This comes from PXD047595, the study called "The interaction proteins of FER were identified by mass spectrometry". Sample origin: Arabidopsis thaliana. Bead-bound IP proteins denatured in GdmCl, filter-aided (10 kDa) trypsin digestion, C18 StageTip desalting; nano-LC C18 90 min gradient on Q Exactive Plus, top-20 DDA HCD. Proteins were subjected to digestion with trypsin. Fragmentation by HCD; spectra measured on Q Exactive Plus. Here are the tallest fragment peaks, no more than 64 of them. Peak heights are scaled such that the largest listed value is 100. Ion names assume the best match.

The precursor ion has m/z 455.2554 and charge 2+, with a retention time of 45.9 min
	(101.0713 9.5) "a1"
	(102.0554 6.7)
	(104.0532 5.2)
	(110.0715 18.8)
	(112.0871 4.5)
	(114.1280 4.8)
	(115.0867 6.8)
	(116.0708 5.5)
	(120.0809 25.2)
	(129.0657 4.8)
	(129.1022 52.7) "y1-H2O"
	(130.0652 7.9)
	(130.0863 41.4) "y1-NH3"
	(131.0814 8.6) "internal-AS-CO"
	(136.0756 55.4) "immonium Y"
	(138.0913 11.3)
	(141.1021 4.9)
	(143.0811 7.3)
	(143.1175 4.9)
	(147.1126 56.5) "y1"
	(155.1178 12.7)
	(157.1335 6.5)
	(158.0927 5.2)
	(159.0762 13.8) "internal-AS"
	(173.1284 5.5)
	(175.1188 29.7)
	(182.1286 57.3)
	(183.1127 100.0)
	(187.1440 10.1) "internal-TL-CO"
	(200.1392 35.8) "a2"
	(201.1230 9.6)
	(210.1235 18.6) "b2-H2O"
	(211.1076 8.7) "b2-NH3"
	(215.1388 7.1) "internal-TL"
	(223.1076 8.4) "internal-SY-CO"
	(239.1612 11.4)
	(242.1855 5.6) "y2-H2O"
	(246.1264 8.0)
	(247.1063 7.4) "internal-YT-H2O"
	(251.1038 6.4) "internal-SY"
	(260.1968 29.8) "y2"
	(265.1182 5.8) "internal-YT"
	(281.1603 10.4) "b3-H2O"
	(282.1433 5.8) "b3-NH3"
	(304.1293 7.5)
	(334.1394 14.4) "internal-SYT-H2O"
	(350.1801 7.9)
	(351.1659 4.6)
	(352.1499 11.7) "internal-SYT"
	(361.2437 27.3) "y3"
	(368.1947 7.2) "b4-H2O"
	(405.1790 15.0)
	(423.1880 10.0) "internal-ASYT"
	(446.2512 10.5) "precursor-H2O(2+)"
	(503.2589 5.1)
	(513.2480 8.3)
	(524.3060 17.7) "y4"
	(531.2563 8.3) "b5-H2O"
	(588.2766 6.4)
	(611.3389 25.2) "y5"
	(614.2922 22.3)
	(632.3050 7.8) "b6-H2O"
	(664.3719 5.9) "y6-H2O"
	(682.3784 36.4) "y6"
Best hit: QVASYTLK
Conf.: confident
Mods: none
Precursor mass error: -0.5 ppm
Matched intensity: 57%
Specificity: one end was not made by the enzyme
Order not fixed by the main ion series: Q1-V2